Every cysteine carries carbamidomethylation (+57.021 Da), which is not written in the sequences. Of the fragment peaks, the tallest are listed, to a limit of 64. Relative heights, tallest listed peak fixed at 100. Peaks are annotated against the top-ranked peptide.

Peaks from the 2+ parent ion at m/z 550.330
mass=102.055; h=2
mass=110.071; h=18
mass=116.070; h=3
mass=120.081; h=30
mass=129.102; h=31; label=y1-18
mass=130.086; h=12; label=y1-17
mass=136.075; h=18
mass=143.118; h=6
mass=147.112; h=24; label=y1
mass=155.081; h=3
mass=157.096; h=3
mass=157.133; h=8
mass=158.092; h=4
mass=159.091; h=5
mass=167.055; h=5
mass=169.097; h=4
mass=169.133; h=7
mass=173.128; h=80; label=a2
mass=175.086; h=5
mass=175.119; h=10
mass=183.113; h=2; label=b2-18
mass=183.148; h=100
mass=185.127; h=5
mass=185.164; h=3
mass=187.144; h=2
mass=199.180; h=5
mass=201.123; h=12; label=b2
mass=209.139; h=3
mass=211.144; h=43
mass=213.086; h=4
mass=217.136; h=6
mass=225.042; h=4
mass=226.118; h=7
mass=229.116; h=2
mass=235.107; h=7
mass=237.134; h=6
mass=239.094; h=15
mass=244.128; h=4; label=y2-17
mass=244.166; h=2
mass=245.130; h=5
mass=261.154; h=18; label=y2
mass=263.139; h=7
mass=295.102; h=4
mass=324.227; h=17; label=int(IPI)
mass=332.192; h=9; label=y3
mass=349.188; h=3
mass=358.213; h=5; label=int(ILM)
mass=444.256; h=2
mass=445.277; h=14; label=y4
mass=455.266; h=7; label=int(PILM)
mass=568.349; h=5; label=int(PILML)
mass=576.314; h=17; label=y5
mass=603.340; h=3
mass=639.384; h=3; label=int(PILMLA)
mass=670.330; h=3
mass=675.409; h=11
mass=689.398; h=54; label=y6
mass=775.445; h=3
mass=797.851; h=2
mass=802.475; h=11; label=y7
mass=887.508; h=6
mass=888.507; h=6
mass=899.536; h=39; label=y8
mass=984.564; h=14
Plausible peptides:
  SIPILMLANK | 0.99
Mods: none | Calculated monoisotopic mass: 1098.6471 Da | Share of listed intensity explained: 47% | Cleavages seen: 8 of 9 | Residues the ladder does not order: S1-I2

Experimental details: The material is from Saccharomycopsis capsularis. The study asks whether the conserved tRNA-Leu(CAG) gene in Saccharomycopsis yeasts causes CUG codons to be read as leucine as well as serine, especially during meiosis and sporulation. This dataset holds label-free proteomics of sporulating Saccharomycopsis capsularis CBS5638 cultures, processed either as column-fractionated peptides or as whole cell lysates. The aim is to detect which amino acid is found at CUG codon sites. Conditions of this sample: strain: CBS5638; material: cells; treatment: sporulation; time: 24 days; medium: YM agar. The proteins were cleaved with trypsin. The instrument was Q Exactive. The software merged each recognised isotope cluster into one peak at charge 1.